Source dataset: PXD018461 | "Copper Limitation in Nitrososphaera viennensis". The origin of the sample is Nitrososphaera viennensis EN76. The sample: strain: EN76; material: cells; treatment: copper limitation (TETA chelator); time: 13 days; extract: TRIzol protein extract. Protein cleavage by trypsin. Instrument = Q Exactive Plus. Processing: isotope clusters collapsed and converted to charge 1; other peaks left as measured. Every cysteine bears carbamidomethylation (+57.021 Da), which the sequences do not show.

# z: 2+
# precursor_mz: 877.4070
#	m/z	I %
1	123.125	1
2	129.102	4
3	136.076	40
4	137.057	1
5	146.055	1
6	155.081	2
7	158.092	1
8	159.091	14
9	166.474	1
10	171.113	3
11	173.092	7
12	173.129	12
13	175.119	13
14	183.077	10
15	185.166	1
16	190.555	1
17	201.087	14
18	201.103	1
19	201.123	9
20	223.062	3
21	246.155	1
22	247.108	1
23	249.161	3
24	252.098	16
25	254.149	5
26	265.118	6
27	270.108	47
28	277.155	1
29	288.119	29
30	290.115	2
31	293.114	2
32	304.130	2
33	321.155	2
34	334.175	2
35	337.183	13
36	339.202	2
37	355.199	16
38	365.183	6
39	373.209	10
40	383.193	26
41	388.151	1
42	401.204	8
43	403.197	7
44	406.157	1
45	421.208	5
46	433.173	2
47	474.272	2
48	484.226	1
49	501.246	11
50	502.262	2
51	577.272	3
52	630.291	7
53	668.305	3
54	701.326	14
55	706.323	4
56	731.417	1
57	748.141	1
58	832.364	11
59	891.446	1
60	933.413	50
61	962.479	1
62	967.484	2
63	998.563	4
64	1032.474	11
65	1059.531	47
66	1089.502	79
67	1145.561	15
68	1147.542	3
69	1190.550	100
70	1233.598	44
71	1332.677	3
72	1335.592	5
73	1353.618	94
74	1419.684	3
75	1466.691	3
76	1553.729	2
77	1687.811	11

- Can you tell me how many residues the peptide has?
  15 residues long.

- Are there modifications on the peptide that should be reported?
  None.

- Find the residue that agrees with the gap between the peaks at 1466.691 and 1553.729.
  Observed 87.038, residue mass 87.032, matched to serine (S).

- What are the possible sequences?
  {"EASIYTGVTMAEYYR": 0.99}

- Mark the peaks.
  175.12 [y1 +R] | 501.25 [y3 +YY] | 630.29 [y4 +E] | 701.33 [y5 +A] | 832.36 [y6 +M] | 933.41 [y7 +T] | 1032.47 [y8 +V] | 1089.50 [y9 +G] | 1190.55 [y10 +T] | 1353.62 [y11 +Y] | 1466.69 [y12 +I] | 1553.73 [y13 +S] | 201.09 [b2 +EA] | 288.12 [b3 +S] | 401.20 [b4 +I] | 158.09 [y1-NH3] | 321.16 [y2-NH3] | 1335.59 [y11-H2O] | 668.31 [y11-H2O 2+] | 183.08 [b2-H2O] | 270.11 [b3-H2O] | 383.19 [b4-H2O] | 173.09 [a2] | 373.21 [a4] | 173.13 [internal SI-CO] | 201.12 [internal SI] | 247.11 [internal YT-H2O] | 249.16 [internal IY-CO] | 265.12 [internal YT] | 277.16 [internal IY] | 293.11 [internal EY] | 304.13 [internal TMA] | 403.20 [internal VTMA] | 421.21 [internal YTGV] | 433.17 [internal TMAE] | 136.08 [imm(Y)]